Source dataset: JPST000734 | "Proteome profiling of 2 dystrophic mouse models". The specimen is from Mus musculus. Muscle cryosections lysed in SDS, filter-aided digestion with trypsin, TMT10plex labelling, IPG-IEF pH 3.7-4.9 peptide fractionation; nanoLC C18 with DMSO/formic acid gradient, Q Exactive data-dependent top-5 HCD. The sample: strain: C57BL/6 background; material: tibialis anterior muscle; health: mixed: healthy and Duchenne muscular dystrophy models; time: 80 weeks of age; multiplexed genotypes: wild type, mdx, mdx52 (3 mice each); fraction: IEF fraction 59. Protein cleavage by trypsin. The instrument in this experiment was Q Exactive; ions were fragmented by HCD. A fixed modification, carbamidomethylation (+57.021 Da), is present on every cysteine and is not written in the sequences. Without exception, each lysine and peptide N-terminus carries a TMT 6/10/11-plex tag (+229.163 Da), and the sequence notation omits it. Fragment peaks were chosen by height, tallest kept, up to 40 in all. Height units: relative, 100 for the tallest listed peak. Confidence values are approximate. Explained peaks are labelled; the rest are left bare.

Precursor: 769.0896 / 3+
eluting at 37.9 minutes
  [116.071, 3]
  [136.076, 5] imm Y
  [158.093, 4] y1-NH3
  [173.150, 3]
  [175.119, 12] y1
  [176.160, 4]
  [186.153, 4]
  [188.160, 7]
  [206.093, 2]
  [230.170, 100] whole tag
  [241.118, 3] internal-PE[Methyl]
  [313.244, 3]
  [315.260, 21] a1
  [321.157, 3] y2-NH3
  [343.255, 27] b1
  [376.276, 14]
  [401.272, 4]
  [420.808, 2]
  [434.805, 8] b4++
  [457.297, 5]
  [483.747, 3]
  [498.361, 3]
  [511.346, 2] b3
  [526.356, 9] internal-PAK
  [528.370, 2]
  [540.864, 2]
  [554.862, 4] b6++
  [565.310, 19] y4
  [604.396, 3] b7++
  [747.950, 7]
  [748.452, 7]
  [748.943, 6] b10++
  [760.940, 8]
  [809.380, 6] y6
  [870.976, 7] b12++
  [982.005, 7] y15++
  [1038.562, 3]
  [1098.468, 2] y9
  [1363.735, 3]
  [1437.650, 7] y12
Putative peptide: LPAKPE[Methyl]VSSDEDVQYR (fairly high, 90%)
PTMs: methylation on E6
Matched intensity: 74%
Backbone bonds with an ion: 8 of 15
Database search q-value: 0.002
Protein match: Trifunctional enzyme subunit alpha, mitochondrial (Hadha, Q8BMS1)
Location: 661-676
Taxon: Mus musculus
Order taken from the database: P2-A3, P5-E6, S8-D10, E11-D12, V13-Y15